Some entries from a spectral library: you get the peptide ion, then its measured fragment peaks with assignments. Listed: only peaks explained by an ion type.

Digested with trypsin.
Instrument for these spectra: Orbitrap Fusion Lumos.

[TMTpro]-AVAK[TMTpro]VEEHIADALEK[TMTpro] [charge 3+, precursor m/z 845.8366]
305.2132:16 cleaved tag
376.2517:16 b(1)
447.3251:7 a(2)
451.3195:79 y(1)
466.7715:10 y(6)-H2O^2
475.3184:12 b(2)
539.3660:17 b(5)^2
580.3618:17 y(2)
603.8865:19 b(6)^2
668.4109:42 b(7)^2
693.4460:20 y(3)
736.9392:100 b(8)^2
764.4821:36 y(4)
793.4799:35 b(9)^2
829.0018:20 b(10)^2
879.5129:21 y(5)
886.5139:52 b(11)^2
922.0306:28 b(12)^2
932.5361:33 y(6)-H2O
950.5405:54 y(6)
978.5683:12 b(13)^2
1043.0961:13 b(14)^2
1063.6226:17 y(7)
1200.6788:8 y(8)
1206.7716:9 b(6)
1329.7227:7 y(9)
1335.8116:12 b(7)
1585.9363:7 b(9)
Match probability: 0.99

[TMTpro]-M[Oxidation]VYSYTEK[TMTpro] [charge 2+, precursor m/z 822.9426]
305.2152:4 cleaved tag
433.3098:8 y(1)-H2O
451.3192:11 y(1)
452.2476:7 b(1)
487.3195:10 b(2)-CH4SO
523.3259:2 a(2)
551.3185:5 b(2)
580.3621:6 y(2)
650.3818:8 b(3)-CH4SO
681.4059:8 y(3)
714.3818:4 b(3)
737.4148:6 b(4)-CH4SO
790.9437:100 prec-CH4SO^2
801.4205:3 b(4)
844.4745:9 y(4)
900.4793:5 b(5)-CH4SO
931.5043:12 y(5)
946.4639:3 b(5)-H2O
964.4703:3 b(5)
1001.5285:5 b(6)-CH4SO
1065.5201:1 b(6)
1094.5634:9 y(6)
1130.5681:6 b(7)-CH4SO
1193.6328:6 y(7)
Match probability: 0.99

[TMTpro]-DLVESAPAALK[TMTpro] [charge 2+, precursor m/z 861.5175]
305.2139:11 cleaved tag
420.2409:47 b(1)
451.3193:47 y(1)
505.3297:6 a(2)
533.3249:34 b(2)
564.4032:24 y(2)
604.3981:7 a(3)
632.3931:41 b(3)
635.4407:20 y(3)
643.3934:19 y(10)-NH3^2
706.4772:4 y(4)
733.4404:6 a(4)
761.4356:35 b(4)
803.5298:100 y(5)
830.4557:13 b(5)-H2O
848.4674:34 b(5)
874.5669:19 y(6)
891.5074:12 a(6)
901.4924:26 b(6)-H2O
919.5042:52 b(6)
961.5986:21 y(7)
1072.6241:5 y(8)-H2O
1087.5948:14 b(8)
1090.6396:21 y(8)
1158.6302:16 b(9)
1189.7106:9 y(9)
1271.7152:13 b(10)
1302.7922:8 y(10)
Match probability: 0.99